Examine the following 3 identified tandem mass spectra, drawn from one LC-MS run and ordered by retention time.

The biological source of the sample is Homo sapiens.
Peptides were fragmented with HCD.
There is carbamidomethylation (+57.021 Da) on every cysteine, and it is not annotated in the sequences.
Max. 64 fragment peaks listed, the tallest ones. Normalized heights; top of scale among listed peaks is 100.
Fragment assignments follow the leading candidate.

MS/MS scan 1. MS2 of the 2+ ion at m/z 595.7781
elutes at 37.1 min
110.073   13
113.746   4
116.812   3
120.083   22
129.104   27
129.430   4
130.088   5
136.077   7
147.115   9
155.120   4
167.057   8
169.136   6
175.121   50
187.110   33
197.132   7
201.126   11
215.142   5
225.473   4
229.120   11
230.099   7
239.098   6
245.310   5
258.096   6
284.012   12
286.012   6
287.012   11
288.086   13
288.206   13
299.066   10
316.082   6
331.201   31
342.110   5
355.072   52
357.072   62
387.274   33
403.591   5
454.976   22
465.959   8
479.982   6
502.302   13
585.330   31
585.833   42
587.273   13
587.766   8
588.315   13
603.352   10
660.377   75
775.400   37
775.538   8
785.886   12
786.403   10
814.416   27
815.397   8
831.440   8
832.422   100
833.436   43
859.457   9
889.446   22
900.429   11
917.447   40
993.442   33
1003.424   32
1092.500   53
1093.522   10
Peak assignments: y1+ (175.121) | y2+ (288.206) | y3+ (387.274) | y4+ (502.302) | prec-NH3++ (587.273) | y5+ (603.352) | y6+ (660.377) | y7+ (775.400) | y8-H2O+ (814.416) | y8-NH3+ (815.397) | y8+ (832.422)
Best hit: [+42.0106]-GVCGDGTDVLR, very likely
Bonds covered: 8 of 10
Residues whose order the peaks leave open: G1-C3

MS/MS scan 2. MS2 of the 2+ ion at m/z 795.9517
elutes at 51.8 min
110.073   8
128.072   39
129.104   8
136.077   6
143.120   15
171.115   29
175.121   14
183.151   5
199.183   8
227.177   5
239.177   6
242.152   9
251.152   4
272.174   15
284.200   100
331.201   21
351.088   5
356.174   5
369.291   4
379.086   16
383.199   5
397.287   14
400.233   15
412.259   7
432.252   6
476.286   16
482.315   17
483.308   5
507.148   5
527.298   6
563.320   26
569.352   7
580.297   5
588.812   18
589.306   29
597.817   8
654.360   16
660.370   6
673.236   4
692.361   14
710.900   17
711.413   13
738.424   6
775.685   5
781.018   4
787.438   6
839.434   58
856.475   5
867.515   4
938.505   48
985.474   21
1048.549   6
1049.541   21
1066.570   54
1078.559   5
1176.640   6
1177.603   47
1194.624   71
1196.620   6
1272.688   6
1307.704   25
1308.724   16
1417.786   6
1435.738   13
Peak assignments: y1-H2O+ (129.104) | a2+ (143.120) | b2+ (171.115) | internal-IL-CO (199.183) | internal-IL (227.177) | internal-IQ (242.152) | b3+ (284.200) | a4+ (369.291) | b4+ (397.287) | y5+ (476.286) | y6+ (563.320) | y11-H2O++ (588.812) | y11-NH3++ (589.306) | y11++ (597.817) | y12++ (654.360) | y7+ (692.361) | y13++ (710.900) | prec-NH3++ (787.438) | y8+ (839.434) | y9+ (938.505) | y10-H2O+ (1048.549) | y10-NH3+ (1049.541) | y10+ (1066.570) | y11-NH3+ (1177.603) | y11+ (1194.624) | y12+ (1307.704)
Best hit: GILIQQVFESGGSKK, near certain
Bonds covered: 9 of 14
Residues whose order the peaks leave open: G1-I2, G11-K15

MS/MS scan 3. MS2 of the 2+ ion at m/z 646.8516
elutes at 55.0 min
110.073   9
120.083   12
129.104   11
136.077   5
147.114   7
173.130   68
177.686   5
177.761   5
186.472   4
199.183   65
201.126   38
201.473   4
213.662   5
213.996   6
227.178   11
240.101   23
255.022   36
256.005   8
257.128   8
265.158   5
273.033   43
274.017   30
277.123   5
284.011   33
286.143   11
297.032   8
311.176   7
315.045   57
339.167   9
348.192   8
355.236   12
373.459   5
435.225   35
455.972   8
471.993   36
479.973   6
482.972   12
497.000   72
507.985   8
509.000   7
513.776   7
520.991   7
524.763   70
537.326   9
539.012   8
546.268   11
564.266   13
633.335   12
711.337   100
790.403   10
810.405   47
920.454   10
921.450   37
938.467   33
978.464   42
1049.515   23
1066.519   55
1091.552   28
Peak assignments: Imm-F (120.083) | y1-H2O+ (129.104) | y1+ (147.114) | a2+ (199.183) | b2+ (227.178) | y4+ (348.192) | b3+ (355.236) | y5+ (435.225) | y10-H2O++ (524.763) | y6+ (564.266) | y7+ (711.337) | y8+ (810.405) | y9-H2O+ (920.454) | y9-NH3+ (921.450) | y9+ (938.467) | y10+ (1066.519)
Best hit: LIQQVFESGGSK, near certain
Bonds covered: 8 of 11
Residues whose order the peaks leave open: G9-S11